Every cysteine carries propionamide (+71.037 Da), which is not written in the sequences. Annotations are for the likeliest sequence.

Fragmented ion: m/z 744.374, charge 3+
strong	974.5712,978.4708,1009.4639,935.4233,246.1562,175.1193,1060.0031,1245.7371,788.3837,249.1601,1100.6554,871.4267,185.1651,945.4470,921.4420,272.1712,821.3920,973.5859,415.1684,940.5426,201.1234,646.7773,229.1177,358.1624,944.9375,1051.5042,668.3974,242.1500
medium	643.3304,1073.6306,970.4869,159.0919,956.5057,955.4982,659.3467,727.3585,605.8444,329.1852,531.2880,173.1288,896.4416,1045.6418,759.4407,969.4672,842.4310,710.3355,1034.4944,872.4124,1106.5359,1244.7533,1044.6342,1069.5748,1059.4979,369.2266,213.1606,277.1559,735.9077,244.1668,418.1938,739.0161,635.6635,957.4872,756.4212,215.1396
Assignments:
mz,ion
175.12,y1
246.16,y2
531.29,y5
659.35,y6
788.38,y7
935.42,y8
1034.49,y9
1059.50,y18 2+
229.12,b2
358.16,b3
842.43,b7
955.50,b8
871.43,y8-CH4SO
872.41,y15-NH3 2+
201.12,a2
956.51,b8 iso1
Sequence: IDEINKELNQVM[+15.9949]EQLGDAR - very strong, 99%
Mods: oxidation on M12 | Elemental formula: C92H155N27O35S | Bond coverage: 12 of 18 | From protein: Structural maintenance of chromosomes protein 1A (SMC1A, Q14683) | Taxon: Homo sapiens

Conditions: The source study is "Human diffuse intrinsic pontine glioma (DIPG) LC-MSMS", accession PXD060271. The sample analysed here came from Homo sapiens. Proteolytic enzyme: trypsin. The instrument in this experiment was Q Exactive HF; ions were fragmented by HCD.